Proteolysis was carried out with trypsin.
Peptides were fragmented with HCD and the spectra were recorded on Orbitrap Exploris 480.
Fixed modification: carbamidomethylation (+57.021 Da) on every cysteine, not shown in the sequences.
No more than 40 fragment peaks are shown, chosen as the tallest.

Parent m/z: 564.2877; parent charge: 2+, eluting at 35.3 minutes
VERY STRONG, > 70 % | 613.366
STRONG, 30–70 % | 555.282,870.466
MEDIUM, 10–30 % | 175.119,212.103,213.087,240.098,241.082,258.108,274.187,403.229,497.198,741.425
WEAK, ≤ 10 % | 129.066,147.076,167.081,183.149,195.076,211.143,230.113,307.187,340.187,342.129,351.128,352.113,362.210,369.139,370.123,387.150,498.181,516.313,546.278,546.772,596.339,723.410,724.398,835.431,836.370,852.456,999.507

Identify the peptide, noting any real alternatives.
QEEQPLEVR 99%

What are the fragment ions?
613.366 (y5+); 555.282 (parent-H2O++); 870.466 (y7+); 274.187 (y2+); 240.098 (b2-H2O+); 241.082 (b2-NH3+); 741.425 (y6+); 175.119 (y1+); 258.108 (b2+); 403.229 (y3+); 497.198 (b4-H2O+); 724.398 (y6-NH3+); 369.139 (b3-H2O+); 307.187 (y5++); 230.113 (a2+); 387.150 (b3+); 370.123 (b3-NH3+); 516.313 (y4+); 999.507 (y8+); 836.370 (b7-H2O+); 340.187 (PLE internal); 852.456 (y7-H2O+); 362.210 (y6-H2O++); 596.339 (y5-NH3+); 183.149 (PL-CO internal); 211.143 (PL internal); 723.410 (y6-H2O+); 498.181 (b4-NH3+)

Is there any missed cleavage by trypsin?
There are none.

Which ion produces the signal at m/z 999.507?
m/z 999.507 is assigned as y8+, that is, the last 8 residues (EEQPLEVR), charge 1+.

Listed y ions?
y1, y2, y3, y4, y5, y6, y7 and y8.